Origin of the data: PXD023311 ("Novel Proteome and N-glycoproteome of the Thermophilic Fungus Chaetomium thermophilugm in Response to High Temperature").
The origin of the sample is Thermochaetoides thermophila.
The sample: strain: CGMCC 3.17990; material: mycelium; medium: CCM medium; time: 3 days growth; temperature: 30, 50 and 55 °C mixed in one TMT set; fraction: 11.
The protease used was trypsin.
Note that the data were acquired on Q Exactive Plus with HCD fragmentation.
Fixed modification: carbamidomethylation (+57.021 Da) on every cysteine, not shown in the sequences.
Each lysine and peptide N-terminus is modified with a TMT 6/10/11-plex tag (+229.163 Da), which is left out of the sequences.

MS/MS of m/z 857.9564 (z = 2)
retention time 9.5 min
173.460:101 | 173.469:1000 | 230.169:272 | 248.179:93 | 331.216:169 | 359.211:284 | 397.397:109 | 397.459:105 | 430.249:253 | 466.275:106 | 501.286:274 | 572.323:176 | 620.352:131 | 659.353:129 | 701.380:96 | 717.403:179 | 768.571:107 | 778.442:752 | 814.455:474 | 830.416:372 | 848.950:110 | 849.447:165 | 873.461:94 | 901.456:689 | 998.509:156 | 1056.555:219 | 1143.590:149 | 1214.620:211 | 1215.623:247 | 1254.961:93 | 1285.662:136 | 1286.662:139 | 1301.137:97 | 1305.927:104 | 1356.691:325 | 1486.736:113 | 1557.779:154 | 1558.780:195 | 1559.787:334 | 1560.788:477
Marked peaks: y4 at 466.28, y6 +PG at 620.35, y7 +P at 717.40, y8 +P at 814.46, y11 +GNA at 1056.56, y12 +S at 1143.59, y13 +A at 1214.62, y14 +A at 1285.66, y15 +A at 1356.69, b1 +E at 359.21, b2 +A at 430.25, b3 +A at 501.29, b4 +A at 572.32, b5 +S at 659.35, b7 +GN at 830.42, b8 +A at 901.46, b9 +P at 998.51, a1 at 331.22, a8 at 873.46, p-18^2+ at 848.95, p-17^2+ at 849.45, tag ion at 230.17, y13 M+1 at 1215.62, y14 M+1 at 1286.66
Proposed sequence: EAAASGNAPPPGPPPR
Certainty: 99%
Could also be: -
Modifications: only the fixed ones | Formula: C72[13C]4H120N21[15N]O23 | Theoretical neutral mass: 1713.9001 Da | Explained intensity: 58% | Backbone bonds with an ion: 10 of 15 | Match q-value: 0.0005 | From protein: Eukaryotic translation initiation factor 3 subunit A (TIF32, G0SHB1) | Location: 1010-1025 | Stretches of unproven order: G6-N7, P11-G12, P13-R16